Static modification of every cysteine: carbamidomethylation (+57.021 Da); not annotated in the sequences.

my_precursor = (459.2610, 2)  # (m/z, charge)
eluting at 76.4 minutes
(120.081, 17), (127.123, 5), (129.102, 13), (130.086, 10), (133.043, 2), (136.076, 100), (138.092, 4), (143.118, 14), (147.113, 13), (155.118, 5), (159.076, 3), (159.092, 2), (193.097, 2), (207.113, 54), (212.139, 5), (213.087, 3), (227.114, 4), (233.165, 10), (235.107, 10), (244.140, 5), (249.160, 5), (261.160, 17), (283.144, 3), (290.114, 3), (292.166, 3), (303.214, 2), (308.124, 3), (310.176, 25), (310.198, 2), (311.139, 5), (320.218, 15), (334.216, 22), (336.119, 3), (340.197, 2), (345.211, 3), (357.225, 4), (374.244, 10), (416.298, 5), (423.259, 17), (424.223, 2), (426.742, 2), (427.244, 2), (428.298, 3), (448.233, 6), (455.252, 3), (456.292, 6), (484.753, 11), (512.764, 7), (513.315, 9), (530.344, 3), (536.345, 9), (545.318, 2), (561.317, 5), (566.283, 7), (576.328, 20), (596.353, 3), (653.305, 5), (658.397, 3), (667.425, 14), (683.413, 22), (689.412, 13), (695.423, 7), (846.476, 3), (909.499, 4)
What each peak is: y1 +K = 147.11 | y2 +Y = 310.18 | y3 +L = 423.26 | y4 +I = 536.35 | y5 +F = 683.41 | y6 +Y = 846.48 | b2 +AY = 235.11 | y1-H2O = 129.10 | y1-NH3 = 130.09 | y2-H2O = 292.17 | a2 = 207.11 | int. FI-CO = 233.17 | int. FI = 261.16 | int. YF-CO = 283.14 | int. YF = 311.14 | int. FIL = 374.24 | int. YFI = 424.22 | immonium F = 120.08 | immonium Y = 136.08
Proposed peptide: AYFILYK
Match confidence: very high, 99%
PTMs: none | Explained intensity: 57% | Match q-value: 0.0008 | Species: Trichoplusia ni

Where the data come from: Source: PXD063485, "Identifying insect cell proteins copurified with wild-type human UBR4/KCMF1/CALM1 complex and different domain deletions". The biological source of the sample is Trichoplusia ni. Sample conditions: strain: High Five cells; material: purified recombinant human UBR4/KCMF1/CALM1 complex with copurified insect proteins; extract: HisTrap affinity and size-exclusion purification. Enzyme used for proteolysis: trypsin. For these measurements the instrument was Orbitrap Exploris 480 and fragmentation was done by HCD.